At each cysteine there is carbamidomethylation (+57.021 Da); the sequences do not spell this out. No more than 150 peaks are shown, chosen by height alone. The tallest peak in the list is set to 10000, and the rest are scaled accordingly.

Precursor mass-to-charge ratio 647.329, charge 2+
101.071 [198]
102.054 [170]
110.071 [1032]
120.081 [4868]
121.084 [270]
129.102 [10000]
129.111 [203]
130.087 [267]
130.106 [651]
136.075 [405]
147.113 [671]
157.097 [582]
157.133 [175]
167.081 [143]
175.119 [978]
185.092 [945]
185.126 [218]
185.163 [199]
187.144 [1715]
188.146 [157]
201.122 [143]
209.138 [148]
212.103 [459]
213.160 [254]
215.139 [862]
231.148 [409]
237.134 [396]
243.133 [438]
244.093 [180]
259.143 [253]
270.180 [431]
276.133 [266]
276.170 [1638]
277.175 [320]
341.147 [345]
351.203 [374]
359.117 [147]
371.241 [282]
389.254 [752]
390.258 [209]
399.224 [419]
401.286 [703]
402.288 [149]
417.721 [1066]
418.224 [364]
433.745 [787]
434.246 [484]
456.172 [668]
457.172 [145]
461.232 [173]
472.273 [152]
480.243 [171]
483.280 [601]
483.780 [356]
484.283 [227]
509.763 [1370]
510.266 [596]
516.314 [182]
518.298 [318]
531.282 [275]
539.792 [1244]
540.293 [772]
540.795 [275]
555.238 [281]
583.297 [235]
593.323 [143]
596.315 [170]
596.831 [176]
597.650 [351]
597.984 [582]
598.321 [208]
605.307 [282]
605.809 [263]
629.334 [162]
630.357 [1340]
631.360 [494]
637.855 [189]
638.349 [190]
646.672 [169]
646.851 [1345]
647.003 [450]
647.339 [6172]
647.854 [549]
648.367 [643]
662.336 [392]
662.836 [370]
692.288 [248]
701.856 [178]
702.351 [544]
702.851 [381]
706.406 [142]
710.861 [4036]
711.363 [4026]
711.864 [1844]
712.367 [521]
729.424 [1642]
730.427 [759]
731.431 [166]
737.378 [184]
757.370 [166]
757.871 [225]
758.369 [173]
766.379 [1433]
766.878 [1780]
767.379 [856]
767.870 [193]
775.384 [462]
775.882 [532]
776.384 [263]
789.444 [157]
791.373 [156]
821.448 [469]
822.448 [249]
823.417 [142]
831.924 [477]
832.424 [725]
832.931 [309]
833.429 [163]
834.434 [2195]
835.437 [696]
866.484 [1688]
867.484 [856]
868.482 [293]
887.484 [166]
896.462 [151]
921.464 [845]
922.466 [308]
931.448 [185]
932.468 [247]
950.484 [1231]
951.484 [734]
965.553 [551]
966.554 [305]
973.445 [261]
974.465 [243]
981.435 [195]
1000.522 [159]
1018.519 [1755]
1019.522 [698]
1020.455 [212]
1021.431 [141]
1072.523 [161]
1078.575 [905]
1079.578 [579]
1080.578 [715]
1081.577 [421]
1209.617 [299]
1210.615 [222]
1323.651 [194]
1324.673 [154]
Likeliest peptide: AGFPSPAQDYLK - high
Modifications: none
Chemical formula: C60H88N14O18
Calculated mass: 1292.6401 Da
Bonds covered: 6 of 11
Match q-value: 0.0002
Protein: LexA repressor (lexA, A0A6N2XJW5)
Position in protein: 27-38
Peak assignments:
- y1, 147.113
- y6, 737.378
- y7, 834.434
- y7^2, 417.721
- y8, 921.464
- y8^2, 461.232
- y9, 1018.519
- y9^2, 509.763
- y10^2, 583.297
- b3, 276.133
- y1-18, 129.102
- y1-17, 130.087
- a2, 101.071
- F immonium, 120.081
- Y immonium, 136.075
- F immonium iso1, 121.084
- y1-18 iso1, 130.106
- y7^2 iso1, 418.224
- y9^2 iso1, 510.266
- y7 iso1, 835.437
- y8 iso1, 922.466
- y9 iso1, 1019.522
Probably co-isolated: FKIEPNEDVHVNDLIR [z=3] - y1 175.119, b2 276.170, b3 389.254, y3 401.286, y4 516.314, b4 518.298, y5 630.357, y6 729.424, y7 866.484, y8 965.553, b9 1072.523, y9 1080.578, y10 1209.617

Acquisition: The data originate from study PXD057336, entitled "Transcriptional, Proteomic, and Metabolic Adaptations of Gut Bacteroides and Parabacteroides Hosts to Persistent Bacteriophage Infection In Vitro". Digestion enzyme: trypsin. Data were collected with HCD fragmentation on Orbitrap Exploris 480.